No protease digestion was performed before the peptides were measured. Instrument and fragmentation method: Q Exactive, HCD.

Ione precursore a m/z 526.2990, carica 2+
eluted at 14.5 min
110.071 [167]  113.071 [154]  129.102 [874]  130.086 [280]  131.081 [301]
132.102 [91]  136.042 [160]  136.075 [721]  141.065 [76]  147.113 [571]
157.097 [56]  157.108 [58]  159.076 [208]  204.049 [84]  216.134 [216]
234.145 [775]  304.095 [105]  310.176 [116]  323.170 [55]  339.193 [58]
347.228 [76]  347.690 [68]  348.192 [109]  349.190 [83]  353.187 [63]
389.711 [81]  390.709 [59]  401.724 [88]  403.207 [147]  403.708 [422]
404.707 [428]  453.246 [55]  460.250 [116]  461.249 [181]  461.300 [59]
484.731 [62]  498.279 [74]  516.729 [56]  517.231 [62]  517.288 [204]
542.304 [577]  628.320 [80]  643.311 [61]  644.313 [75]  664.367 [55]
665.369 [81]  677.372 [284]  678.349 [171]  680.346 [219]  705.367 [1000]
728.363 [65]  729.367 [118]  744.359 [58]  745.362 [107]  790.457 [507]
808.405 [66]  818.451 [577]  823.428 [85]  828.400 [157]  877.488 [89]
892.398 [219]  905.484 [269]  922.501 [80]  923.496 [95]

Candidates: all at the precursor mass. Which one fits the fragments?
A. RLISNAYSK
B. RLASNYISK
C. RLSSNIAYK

Answer: B
Matched b and y ions by option: 5 for A, 9 for B and 5 for C.

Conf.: firm
Peak identities: y1 147.11; y2 234.15; y3 347.23; b5 542.30; b6 705.37; b6^2 353.19; b7 818.45; b8 905.48; b8^2 453.25; y1-H2O 129.10; y1-NH3 130.09; y2-H2O 216.13; a6 677.37; a7 790.46; a8 877.49; precursor-H2O^2 517.29; AS-CO internal 131.08; AS-H2O internal 141.07; AS internal 159.08; imm. Y 136.08